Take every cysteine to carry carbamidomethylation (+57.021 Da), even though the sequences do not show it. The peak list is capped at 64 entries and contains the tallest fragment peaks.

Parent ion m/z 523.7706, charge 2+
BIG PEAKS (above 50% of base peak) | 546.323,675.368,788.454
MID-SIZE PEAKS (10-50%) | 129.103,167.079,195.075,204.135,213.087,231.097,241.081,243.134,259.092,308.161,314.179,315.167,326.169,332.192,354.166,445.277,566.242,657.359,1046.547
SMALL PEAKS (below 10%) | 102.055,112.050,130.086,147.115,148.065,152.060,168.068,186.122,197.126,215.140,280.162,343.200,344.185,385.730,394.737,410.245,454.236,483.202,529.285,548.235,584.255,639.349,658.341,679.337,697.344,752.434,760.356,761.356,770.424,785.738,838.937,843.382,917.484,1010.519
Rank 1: EELETLQGK (prob. 99%)
Error: -2.4 ppm | Share of listed intensity explained: 72% | Cleavages seen: 8 of 8 | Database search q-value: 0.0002 | Neutral mass: 1045.527 Da
Peak assignments:
102.055  a1
129.103  y1-H2O
130.086  y1-NH3
147.115  y1
204.135  y2
215.140  int(TL)
231.097  a2
241.081  b2-H2O
243.134  int(EL)
259.092  b2
315.167  y3-NH3
332.192  y3
343.200  int(TLQ)
344.185  a3
354.166  b3-H2O
385.730  y7-H2O 2+
394.737  y7 2+
445.277  y4
483.202  b4-H2O
546.323  y5
584.255  b5-H2O
657.359  y6-H2O
658.341  y6-NH3
675.368  y6
697.344  b6-H2O
788.454  y7
917.484  y8

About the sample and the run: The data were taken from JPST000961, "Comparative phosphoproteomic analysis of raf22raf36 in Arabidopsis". The sample under study is from Arabidopsis thaliana. The sample was digested using trypsin. Which instrument? TripleTOF 5600.